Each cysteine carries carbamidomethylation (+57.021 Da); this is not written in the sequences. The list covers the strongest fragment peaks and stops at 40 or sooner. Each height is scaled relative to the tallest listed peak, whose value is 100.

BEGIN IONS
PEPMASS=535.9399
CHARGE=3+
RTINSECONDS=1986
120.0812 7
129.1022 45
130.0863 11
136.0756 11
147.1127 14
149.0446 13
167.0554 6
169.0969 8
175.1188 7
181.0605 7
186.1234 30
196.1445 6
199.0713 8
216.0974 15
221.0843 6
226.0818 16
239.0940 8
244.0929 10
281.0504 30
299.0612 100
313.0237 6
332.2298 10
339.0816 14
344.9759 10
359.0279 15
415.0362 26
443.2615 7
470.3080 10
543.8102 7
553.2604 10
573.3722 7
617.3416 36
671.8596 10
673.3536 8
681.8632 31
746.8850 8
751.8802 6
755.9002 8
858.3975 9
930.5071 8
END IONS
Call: NEEFRPEMLQGKK, near certain, 99%
From protein: 11-beta-hydroxysteroid dehydrogenase 1 (HSD11B1, P28845)
Position in protein: 24-36
Taxon: Homo sapiens
Identified fragments:
ion	m/z
y1	147.11
y3	332.23
y5	573.37
y8	930.51
y9(2+)	543.81
y10(2+)	617.34
y11(2+)	681.86
b2	244.09
y1-H2O	129.10
y1-NH3	130.09
y4-NH3	443.26
y11-NH3(2+)	673.35
b2-H2O	226.08
a2	216.10
imm(F)	120.08

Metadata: Sample from Homo sapiens. Note that fragmentation was by HCD.